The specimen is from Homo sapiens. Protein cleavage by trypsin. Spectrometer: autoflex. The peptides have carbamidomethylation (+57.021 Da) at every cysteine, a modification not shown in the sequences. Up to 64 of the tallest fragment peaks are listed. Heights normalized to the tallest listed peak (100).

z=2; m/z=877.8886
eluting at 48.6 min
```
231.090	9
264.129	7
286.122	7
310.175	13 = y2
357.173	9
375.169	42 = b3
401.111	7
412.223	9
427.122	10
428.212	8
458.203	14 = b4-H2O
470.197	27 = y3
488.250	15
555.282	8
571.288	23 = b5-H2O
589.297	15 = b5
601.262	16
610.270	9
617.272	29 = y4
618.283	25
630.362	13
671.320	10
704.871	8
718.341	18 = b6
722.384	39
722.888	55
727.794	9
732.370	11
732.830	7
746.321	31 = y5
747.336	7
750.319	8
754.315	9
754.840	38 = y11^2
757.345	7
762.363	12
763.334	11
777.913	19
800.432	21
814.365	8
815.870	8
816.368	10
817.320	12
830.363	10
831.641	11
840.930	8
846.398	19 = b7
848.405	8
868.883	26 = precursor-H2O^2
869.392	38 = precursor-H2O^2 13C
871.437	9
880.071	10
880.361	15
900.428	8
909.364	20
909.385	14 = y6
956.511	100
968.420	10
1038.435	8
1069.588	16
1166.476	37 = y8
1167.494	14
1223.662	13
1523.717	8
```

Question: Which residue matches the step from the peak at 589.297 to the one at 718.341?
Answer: Observed 129.044, residue mass 129.043, matched to glutamate (E).

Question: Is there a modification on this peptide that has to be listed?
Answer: Yes, as follows: oxidation on M1.

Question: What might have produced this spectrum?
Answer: M(+15.99)VQTLEQYEFCYK
Est. probability: 0.99

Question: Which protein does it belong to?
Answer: Receptor-type tyrosine-protein phosphatase alpha (PTPRA, P18433), residues 774 to 786; the same sequence is also encoded elsewhere (other genes: 1).